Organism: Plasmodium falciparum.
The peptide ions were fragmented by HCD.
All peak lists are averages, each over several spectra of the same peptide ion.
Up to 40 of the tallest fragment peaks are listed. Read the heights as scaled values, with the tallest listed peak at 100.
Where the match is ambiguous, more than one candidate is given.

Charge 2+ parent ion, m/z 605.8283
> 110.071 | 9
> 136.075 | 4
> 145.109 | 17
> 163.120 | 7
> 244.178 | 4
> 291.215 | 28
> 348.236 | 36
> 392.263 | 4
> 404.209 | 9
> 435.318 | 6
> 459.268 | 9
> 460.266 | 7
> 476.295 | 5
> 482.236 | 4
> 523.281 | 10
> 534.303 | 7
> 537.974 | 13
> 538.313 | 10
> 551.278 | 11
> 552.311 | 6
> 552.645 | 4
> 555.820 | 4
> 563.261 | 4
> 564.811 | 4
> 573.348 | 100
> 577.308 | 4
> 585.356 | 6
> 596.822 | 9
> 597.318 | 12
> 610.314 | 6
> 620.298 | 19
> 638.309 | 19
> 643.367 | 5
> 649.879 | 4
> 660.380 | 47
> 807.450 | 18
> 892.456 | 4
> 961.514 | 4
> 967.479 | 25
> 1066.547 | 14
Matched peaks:
291.22: y1
348.24: y2
476.30: y3
573.35: y4
660.38: y5
807.45: y6
967.48: y7
244.18: b1
404.21: b2
551.28: b3
638.31: b4
459.27: y3-NH3
620.30: b4-H2O
523.28: a3
610.31: a4
596.82: precursor-H2O(2+)
597.32: precursor-NH3(2+)
145.11: cleaved tag
Candidates: {"[+144.1021]-VC[+57.0215]FSPQGK[+144.1021]": "confident"}
Formula: C48[13C]6H87N13[15N]2O14S
Intensity explained: 74%